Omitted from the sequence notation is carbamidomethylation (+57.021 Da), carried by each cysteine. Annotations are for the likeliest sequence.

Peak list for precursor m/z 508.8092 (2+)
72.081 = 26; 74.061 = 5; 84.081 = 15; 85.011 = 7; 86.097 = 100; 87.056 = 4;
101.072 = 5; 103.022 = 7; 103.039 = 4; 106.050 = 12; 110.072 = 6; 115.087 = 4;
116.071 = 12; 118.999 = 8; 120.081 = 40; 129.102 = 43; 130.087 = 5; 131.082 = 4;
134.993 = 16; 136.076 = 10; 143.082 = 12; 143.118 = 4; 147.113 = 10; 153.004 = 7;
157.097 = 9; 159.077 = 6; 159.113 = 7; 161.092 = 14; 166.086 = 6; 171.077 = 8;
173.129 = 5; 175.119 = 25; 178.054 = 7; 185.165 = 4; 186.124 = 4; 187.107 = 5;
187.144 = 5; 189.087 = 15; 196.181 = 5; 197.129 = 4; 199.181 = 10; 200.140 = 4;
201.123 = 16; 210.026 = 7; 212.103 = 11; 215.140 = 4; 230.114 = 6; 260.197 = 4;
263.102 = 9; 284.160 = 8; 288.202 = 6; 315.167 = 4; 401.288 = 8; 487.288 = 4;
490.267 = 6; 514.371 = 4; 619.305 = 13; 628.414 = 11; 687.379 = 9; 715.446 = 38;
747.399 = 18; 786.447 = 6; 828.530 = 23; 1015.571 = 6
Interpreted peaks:
86.097 → imm. L/I
715.446 → y6
175.119 → y1
828.530 → y7
189.087 → b2
161.092 → a2
628.414 → y5
284.160 → b3-H2O
401.288 → y3
171.077 → b2-H2O
288.202 → y2
74.061 → imm. T
315.167 → int(LSN)
514.371 → y4
87.056 → imm. N
Top hit: STLSNLLLR
Assignment confidence: confident, 99%
Modified residues: none
Elemental formula: C44H81N13O14
Mass error: +1.2 ppm
Intensity explained: 38%
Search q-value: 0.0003
Neutral mass: 1015.604 Da

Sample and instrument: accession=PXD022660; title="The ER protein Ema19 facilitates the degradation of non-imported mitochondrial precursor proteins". Organisms in this study: Chlamydomonas reinhardtii and Saccharomyces cerevisiae. Sample conditions: material: cell lysate; medium: full medium with 2% glucose; extract: GFP-Trap co-immunoprecipitation, on-bead tryptic digest. Protease for the digest: trypsin. Instrument used: Q Exactive HF. Fragment peaks have been charge-reduced to 1+ wherever their charge could be determined.